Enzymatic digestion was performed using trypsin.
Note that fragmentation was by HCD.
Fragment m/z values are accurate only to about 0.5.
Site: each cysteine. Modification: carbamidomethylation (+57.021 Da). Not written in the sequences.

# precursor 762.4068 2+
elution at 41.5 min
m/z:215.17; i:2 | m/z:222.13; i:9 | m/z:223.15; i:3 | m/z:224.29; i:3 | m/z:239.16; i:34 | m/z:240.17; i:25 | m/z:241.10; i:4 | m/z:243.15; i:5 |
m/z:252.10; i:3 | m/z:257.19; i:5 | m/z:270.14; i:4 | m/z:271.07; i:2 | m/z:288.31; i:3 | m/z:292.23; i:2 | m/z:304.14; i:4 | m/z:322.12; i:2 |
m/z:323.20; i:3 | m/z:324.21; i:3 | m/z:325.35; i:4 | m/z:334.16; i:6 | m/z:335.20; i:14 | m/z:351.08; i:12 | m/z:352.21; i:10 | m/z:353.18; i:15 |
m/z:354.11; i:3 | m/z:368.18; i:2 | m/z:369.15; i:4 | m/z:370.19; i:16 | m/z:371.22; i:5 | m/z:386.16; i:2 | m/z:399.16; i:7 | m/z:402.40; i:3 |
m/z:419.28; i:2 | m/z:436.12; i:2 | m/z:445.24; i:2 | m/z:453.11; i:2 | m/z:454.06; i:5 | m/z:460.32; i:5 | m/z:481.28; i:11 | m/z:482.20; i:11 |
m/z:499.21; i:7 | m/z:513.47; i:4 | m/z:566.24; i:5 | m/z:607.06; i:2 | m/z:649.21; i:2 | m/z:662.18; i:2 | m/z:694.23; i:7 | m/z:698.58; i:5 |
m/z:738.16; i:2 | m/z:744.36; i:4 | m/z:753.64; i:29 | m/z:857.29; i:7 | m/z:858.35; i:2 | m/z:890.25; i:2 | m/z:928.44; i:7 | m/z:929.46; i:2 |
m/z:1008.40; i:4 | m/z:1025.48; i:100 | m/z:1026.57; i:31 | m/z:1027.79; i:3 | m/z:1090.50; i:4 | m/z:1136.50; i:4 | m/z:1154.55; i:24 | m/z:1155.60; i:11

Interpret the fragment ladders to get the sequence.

Precursor m/z 762.4068 at 2+ works out to 1522.799 Da neutral mass.

y series | from C-terminus | start H2O + H+ (19.018):
y 419.28: +400.26 = a gap (residues unknown)
y 566.24: +146.96 = F
y 694.23: +127.99 = K/Q
y 857.29: +163.06 = Y
y 928.44: +71.15 = A
y 1025.48: +97.04 = P
y 1154.55: +129.07 = E
From the last y ion up to MH+: 369.26 = a gap (residues unknown)

Reading from the N-terminal end, the b series starts at a proton (1.007):
b2 257.19: +256.18 = perhaps K/Q + K/Q
b3 370.19: +113.00 = L/I
b4 499.21: +129.02 = E

These singly charged ions give only part of the sequence: [gap 256.18]LEPAY(K/Q)F[gap 400.26]. L = Leu or Ile.

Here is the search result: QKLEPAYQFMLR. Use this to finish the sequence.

QK weighs 256.154, for the gap of 256.18.
MLR weighs 400.226, for the gap of 400.26.
Total: 1522.797 Da calculated, 1522.799 Da from the precursor.

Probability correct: 99%
Fragment annotation:
239.16,b2-H2O
257.19,b2
270.14,y2-H2O
353.18,b3-NH3
354.11,b3-NH3 13C
370.19,b3
371.22,b3 13C
419.28,y3
481.28,b4-H2O
499.21,b4
566.24,y4
694.23,y5
753.64,p-H2O^2+
857.29,y6
858.35,y6 13C
928.44,y7
929.46,y7 13C
1008.40,y8-NH3
1025.48,y8
1026.57,y8 13C
1136.50,y9-H2O
1154.55,y9
1155.60,y9 13C